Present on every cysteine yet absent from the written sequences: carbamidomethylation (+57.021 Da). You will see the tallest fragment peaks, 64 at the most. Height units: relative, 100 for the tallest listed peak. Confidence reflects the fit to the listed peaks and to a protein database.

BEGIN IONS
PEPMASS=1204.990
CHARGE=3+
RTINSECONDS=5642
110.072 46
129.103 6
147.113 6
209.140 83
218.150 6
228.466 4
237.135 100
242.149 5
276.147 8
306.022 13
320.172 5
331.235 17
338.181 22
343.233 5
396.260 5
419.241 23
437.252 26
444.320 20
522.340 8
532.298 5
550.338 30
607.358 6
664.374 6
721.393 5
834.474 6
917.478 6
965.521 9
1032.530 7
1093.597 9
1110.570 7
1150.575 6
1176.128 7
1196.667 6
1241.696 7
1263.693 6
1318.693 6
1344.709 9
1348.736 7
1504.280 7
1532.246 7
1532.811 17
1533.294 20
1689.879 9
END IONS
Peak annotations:
147.113  y1
218.150  y2
331.235  y3
444.320  y4
1032.530  y9
237.135  b2
338.181  b3
437.252  b4
550.338  b5
607.358  b6
664.374  b7
721.393  b8
834.474  b9
965.521  b10
1093.597  b12
1263.693  b14
1241.696  b27 2+
1348.736  b29 2+
129.103  y1-H2O
320.172  b3-H2O
419.241  b4-H2O
1176.128  b26-H2O 2+
1689.879  b35-NH3 2+
209.140  a2
522.340  a5
242.149  internal AGI
110.072  Imm-H
Assignment: HVTVIGGGLMGAGIAQVAAATGHTVVLVDQTEDILAK - almost certain, 99%
Theoretical neutral mass: 3611.9345 Da
Share of listed intensity explained: 79%
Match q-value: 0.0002
Species: Homo sapiens
Neutral mass: 3611.948 Da
Residues the ladder does not order: H1-V2, G11-A12, G13-I14, A15-L27, Q30-D33

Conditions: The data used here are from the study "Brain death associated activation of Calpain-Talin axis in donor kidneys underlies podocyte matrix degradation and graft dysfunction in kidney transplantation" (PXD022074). Sample: Homo sapiens. Sample details: run type: fraction series; material: kidney cortex biopsy, pooled; fraction: gel slice 16. Peptides were generated by digestion with trypsin. Instrument of acquisition: Q Exactive HF.